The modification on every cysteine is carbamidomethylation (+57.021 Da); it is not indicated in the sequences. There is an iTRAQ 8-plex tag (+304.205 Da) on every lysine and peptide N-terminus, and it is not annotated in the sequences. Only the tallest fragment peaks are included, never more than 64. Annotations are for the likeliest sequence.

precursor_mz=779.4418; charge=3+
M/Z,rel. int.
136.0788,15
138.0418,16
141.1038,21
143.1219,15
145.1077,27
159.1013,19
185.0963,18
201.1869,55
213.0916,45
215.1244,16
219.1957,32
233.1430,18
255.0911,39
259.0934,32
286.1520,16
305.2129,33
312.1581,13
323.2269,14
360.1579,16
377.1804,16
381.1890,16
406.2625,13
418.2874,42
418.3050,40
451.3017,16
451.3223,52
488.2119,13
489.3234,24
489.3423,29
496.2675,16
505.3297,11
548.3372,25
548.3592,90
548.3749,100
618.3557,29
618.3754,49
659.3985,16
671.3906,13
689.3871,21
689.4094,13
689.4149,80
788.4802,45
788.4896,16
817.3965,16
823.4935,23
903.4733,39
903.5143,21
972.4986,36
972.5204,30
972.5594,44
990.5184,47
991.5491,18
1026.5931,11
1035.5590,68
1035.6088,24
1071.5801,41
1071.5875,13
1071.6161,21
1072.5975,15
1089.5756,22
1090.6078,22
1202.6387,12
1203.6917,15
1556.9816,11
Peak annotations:
451.3223,y1+ +K
548.3749,y2+ +P
823.4935,y4+ +FQ
1035.5590,y6+ +PD
418.3050,b1+ +L
489.3423,b2+ +A
618.3754,b3+ +E
689.4149,b4+ +A
788.4802,b5+ +V
903.5143,b6+ +D
659.3985,y3-NH3+
671.3906,b4-H2O+
972.5204,b7-H2O+
1071.5875,b8-H2O+
312.1581,internal-VPD
360.1579,internal-PDF
305.2129,cleaved tag
1072.5975,b8-H2O+ iso1
ID: LAEAVDSVIVPDFQPK (confidence 99%)
Formula: C93[13C]14H174N24[15N]2O31 | Theoretical neutral mass: 2335.3249 Da | Share of listed intensity explained: 37% | Backbone bonds with an ion: 10 of 15 | Source protein: E1 ubiquitin-activating enzyme (Ahy_A07g032472, A0A445C6Y4)

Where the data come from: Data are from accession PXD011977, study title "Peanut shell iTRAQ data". Species of origin: Arachis hypogaea. The sample: run type: fraction series; material: shell; extract: high-pH reversed-phase peptide fraction; itraq channels: mixed treatment conditions. Proteins were subjected to digestion with trypsin. Acquisition instrument: TripleTOF 5600.